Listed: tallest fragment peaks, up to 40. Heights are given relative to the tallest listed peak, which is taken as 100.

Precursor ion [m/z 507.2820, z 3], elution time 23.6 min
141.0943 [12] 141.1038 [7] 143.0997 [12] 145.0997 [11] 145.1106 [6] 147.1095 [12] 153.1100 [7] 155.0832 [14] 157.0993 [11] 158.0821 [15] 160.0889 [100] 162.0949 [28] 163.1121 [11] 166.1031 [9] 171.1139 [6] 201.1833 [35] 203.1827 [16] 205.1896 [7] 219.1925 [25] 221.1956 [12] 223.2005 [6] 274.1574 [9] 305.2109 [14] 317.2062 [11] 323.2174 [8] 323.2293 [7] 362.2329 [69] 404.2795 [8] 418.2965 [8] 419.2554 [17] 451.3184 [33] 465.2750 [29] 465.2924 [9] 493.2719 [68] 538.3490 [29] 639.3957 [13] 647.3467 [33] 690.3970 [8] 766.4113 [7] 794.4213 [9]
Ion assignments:
| m/z | ion |
|---|---|
| 451.3184 | y1 |
| 538.3490 | y2 |
| 639.3957 | y3 |
| 362.2329 | b1 |
| 493.2719 | b2 |
| 647.3467 | b4 |
| 794.4213 | b5 |
| 465.2750 | a2 |
| 305.2109 | intact tag |
Leading candidate: [iTRAQ8plex]-GMPGFSTSK[iTRAQ8plex], high
Formula: C53[13C]14H110N16[15N]2O19S | Error: -5.5 ppm | Share of listed intensity explained: 40% | Bonds covered: 7 of 8 | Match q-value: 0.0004 | Protein: Isovaleryl-CoA dehydrogenase, mitochondrial (Ivd, Q9JHI5)

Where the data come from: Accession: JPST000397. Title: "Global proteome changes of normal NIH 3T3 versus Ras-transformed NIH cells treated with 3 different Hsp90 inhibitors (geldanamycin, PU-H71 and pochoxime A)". Species sampled: Mus musculus. Recorded for this sample: material: cultured fibroblast cells; time: 24 h treatment; medium: DMEM with 10% fetal bovine serum; mixed in run: normal NIH-3T3 and Ras-transformed NIH-3T3 cells treated with vehicle (DMSO), geldanamycin, PU-H71 or pochoxime A. Proteolysis: trypsin. Instrument: TripleTOF 5600.